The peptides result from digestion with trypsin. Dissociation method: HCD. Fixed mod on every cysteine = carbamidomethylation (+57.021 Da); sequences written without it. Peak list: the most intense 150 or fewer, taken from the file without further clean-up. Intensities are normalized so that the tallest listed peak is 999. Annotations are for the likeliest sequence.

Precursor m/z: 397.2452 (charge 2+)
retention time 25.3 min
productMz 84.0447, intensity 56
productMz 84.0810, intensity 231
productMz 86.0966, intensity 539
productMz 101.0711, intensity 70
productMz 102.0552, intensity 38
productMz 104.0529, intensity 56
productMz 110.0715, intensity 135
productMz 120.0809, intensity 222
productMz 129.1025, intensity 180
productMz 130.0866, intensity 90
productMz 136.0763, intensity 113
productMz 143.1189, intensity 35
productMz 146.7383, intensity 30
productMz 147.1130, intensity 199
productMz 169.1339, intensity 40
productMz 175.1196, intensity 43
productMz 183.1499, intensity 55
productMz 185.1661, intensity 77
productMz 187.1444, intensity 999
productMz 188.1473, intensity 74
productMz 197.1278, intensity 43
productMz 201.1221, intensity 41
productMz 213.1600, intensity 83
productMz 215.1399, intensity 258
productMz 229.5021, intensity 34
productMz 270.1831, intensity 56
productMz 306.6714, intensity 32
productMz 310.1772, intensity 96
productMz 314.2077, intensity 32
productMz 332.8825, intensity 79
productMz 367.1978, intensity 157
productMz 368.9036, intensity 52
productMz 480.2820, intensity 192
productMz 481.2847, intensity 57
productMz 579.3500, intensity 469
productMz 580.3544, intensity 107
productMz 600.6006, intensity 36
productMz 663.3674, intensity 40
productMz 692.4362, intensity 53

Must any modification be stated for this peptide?
No, none.

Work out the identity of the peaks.
147.1130 y1 +K | 310.1772 y2 +Y | 367.1978 y3 +G | 480.2820 y4 +L | 579.3500 y5 +V | 692.4362 y6 +L | 215.1399 b2 +TL | 314.2077 b3 +V | 129.1025 y1-18 | 130.0866 y1-17 | 197.1278 b2-18 | 187.1444 a2 | 185.1661 internal LV-28 | 213.1600 internal LV | 270.1831 internal VLG | 84.0810 immonium K-17 | 86.0966 immonium L/I | 136.0763 immonium Y | 188.1473 a2+i | 481.2847 y4+i | 580.3544 y5+i

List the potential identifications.
TLVLGYK
Reliability: 98%
Also possible: none

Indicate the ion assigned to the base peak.
m/z 187.1444: a2, the first 2 residues (TL), charge 1+, minus CO.